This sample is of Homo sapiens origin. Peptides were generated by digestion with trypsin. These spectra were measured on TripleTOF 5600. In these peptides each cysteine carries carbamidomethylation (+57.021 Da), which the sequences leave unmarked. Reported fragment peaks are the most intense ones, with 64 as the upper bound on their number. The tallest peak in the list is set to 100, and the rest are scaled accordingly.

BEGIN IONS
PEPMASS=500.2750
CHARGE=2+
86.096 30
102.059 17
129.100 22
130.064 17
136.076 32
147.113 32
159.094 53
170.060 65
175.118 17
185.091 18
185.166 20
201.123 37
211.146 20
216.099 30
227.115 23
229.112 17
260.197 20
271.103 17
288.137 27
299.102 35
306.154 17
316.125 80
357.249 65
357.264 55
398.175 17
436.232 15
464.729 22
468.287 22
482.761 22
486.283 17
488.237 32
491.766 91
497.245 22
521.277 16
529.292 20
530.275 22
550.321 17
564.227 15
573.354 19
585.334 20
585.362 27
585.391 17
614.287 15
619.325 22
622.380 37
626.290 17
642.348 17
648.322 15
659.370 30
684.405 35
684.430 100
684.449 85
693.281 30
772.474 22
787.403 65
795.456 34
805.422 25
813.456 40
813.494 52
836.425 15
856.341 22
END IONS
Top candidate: WEVVEPLK 0.99
Modifications: none
Elemental formula: C48H74N10O13
Theoretical neutral mass: 998.5437 Da
Mass error: -8.2 ppm
Explained intensity: 35%
Bonds covered: 7 of 7
Protein: PX domain-containing protein kinase-like protein (PXK, Q7Z7A4)
Peak assignments: Imm-L/I at 86.096; y1-H2O at 129.100; y1 at 147.113; Imm-W at 159.094; y2 at 260.197; a2 at 288.137; b2 at 316.125; y3 at 357.249; y4-H2O at 468.287; y4 at 486.283; precursor-NH3++ at 491.766; y5 at 585.362; y6 at 684.430; y7-H2O at 795.456; y7 at 813.456